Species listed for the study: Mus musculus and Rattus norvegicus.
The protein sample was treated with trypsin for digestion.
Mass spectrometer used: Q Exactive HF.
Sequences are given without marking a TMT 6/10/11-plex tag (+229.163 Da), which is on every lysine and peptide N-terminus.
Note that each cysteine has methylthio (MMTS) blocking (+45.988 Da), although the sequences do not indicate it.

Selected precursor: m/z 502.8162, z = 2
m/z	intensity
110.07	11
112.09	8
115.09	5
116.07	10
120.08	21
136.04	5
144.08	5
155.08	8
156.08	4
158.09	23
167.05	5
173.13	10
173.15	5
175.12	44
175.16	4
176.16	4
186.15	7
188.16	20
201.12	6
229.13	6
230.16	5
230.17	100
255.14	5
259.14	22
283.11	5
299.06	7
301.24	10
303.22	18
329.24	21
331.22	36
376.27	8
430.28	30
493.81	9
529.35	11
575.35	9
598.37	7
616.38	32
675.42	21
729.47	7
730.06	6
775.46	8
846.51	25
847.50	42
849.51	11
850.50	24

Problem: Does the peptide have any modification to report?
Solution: No reportable modification.

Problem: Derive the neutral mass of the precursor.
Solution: Result 1003.618 Da; calc: (m/z − 1.00728) × 2.

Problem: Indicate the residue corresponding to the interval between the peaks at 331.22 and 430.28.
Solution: The gap amounts to 99.06; the matching residue is valine (V) at residue mass 99.07.

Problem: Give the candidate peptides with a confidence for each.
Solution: TVVSLTR
Confidence: 0.98

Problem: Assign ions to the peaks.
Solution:
- 175.12: y1 +R
- 575.35: y5
- 331.22: b1 +T
- 430.28: b2 +V
- 529.35: b3 +V
- 616.38: b4 +S
- 729.47: b5 +L
- 158.09: y1-NH3
- 259.14: y2-NH3
- 598.37: b4-H2O
- 303.22: a1
- 493.81: precursor-H2O^2
- 112.09: imm(R-NH3)
- 230.17: cleaved tag

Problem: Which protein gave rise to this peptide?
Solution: ATP-binding cassette sub-family B member 5 (Abcb5, B5X0E4, Mus musculus), residues 887 to 893 (other genes whose proteins hold it: 6).